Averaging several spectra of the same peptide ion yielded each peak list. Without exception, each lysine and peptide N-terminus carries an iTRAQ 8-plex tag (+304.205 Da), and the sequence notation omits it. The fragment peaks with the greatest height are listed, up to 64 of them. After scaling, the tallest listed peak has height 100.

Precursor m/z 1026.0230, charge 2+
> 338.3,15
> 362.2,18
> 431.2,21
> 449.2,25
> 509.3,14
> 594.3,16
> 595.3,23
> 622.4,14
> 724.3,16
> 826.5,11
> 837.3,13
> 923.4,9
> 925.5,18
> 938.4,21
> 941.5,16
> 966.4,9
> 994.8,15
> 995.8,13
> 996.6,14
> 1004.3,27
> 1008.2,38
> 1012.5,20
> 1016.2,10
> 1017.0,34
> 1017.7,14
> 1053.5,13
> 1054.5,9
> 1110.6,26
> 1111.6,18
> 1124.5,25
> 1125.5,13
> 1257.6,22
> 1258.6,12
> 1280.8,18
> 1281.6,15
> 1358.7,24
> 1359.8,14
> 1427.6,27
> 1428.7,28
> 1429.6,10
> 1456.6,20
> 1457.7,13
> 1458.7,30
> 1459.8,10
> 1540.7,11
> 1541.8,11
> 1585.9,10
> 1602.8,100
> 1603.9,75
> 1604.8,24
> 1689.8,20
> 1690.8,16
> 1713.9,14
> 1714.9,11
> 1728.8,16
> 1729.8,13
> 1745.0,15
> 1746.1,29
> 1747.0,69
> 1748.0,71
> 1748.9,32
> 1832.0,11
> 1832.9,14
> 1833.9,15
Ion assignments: 1602.8 is y13 | 1603.9 is y13 isotope | 1017.0 is p-H2O++ | 1110.6 is y9 | 449.2 is b2 or y3-H2O | 1358.7 is y11 | 595.3 is y4 | 1257.6 is y10 | 431.2 is b2-H2O | 938.4 is y7 | 1456.6 is b11 | 1012.5 is b7 | 1689.8 is y14 | 1111.6 is y9 isotope | 362.2 is b1 | 941.5 is b6 | 724.3 is y5 | 1690.8 is y14 isotope | 338.3 is y2 | 1713.9 is b13 | 1359.8 is y11 isotope | 1457.7 is b11 isotope | 837.3 is y6 | 1258.6 is y10 isotope | 1714.9 is b13 isotope | 923.4 is b6-H2O
Interpretation: GSPFTFATTLEQEYR, 99%
Modified residues: only the fixed ones; Calculated monoisotopic mass: 2050.0314 Da; Bond coverage: 11 of 14; Protein: Ketol-acid reductoisomerase, chloroplastic (At3g58610, Q05758); Organism: Arabidopsis thaliana; Residues the ladder does not order: P3-F4, Q12-E13, Y14-R15

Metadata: The sample was prepared from Arabidopsis thaliana. Tandem mass spectra were obtained by CID. The fragment scans are low resolution (about ±0.5 m/z).